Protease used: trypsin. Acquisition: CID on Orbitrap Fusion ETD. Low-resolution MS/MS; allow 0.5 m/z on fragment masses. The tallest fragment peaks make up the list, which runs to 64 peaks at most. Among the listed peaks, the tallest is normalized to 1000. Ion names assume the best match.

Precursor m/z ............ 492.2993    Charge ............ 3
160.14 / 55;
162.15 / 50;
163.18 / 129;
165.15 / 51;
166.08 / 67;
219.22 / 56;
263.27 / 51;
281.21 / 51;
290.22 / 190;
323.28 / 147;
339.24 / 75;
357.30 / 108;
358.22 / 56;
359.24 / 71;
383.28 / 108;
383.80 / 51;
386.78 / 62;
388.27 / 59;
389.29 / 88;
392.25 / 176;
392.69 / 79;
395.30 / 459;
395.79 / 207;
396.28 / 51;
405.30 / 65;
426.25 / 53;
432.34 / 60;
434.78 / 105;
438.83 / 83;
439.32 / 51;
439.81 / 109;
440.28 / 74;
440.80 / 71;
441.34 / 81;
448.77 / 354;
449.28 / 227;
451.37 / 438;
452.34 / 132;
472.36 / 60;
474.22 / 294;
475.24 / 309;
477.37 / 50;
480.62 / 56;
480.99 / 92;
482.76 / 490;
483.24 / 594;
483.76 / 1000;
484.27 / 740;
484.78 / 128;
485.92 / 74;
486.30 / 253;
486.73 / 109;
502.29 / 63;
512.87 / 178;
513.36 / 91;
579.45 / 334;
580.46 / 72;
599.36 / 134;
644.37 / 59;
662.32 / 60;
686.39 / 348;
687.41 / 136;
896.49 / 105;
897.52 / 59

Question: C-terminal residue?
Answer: K, that is, lysine.

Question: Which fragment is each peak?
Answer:
mz,ion
451.37,y1
579.45,y2
290.22,y2(2+)
395.30,y4(2+)
438.83,y5(2+)
599.36,b2
686.39,b3
392.25,b4(2+)
896.49,b5
448.77,b5(2+)
383.28,b4-H2O(2+)
439.81,b5-H2O(2+)
486.30,prec-H2O(3+)
580.46,y2 iso1
687.41,b3 iso1
897.52,b5 iso1

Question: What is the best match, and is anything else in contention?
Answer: [+304.2054]-FFSPLQK[+304.2054], very likely